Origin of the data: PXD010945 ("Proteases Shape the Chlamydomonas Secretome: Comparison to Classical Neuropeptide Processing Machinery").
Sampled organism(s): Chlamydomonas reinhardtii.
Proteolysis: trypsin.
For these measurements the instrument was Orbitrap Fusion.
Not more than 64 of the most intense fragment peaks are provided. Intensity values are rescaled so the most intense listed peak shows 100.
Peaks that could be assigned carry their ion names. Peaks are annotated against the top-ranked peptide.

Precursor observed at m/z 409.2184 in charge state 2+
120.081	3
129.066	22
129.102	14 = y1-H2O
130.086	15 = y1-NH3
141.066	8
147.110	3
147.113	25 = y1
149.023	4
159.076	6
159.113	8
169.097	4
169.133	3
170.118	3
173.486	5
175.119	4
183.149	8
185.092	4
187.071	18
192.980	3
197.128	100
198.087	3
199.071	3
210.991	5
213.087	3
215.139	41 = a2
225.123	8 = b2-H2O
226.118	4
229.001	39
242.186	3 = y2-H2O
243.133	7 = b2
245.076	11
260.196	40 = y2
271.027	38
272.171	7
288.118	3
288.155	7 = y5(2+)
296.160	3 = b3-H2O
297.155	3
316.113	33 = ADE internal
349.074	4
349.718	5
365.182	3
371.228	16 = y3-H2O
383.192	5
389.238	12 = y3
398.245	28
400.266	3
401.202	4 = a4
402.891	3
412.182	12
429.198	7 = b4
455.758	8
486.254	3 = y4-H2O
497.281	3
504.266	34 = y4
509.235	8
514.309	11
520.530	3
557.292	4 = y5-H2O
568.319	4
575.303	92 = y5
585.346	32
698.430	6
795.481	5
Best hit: EIADEIK (0.98)
Chemical formula: C35H60N8O14
Calculated mass: 816.4229 Da
Precursor error: -0.8 ppm
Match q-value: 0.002
Taxon: Chlamydomonas reinhardtii
Observed mass: 816.422 Da